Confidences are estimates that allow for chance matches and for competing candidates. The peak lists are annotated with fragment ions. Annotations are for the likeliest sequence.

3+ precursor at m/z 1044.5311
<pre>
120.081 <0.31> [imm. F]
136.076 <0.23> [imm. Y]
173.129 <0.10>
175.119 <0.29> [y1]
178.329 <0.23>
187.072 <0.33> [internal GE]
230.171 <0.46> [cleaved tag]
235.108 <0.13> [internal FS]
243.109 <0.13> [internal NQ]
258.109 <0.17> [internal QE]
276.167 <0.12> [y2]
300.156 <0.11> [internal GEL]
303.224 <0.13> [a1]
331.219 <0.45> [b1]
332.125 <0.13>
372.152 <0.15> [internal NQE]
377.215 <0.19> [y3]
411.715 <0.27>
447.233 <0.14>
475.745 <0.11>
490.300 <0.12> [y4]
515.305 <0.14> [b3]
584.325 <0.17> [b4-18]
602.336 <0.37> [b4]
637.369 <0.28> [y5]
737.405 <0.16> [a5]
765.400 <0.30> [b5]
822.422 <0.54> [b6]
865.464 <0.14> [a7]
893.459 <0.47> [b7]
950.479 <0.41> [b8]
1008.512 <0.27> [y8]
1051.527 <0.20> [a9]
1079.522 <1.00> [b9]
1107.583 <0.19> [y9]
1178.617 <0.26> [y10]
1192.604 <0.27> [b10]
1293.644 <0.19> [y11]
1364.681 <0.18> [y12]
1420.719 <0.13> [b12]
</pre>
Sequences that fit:
1) (tmt)-TPSSYGAGELLDFSLADAVNQEFLTTR | very high, 99%
Formula: C136[13C]4H216N33[15N]O47
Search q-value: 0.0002
From protein: Desmin (DES, P17661)
Protein positions: 79-105
Measured neutral mass: 3130.571 Da
Residues whose order the peaks leave open: P2-S3, L11-D12, F13-L15, N20-E22

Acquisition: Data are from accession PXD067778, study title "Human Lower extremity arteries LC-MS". Species sampled: Homo sapiens. Conditions of this sample: material: lower extremity artery. Proteolytic enzyme: trypsin. Data were collected with HCD fragmentation on TripleTOF 5600.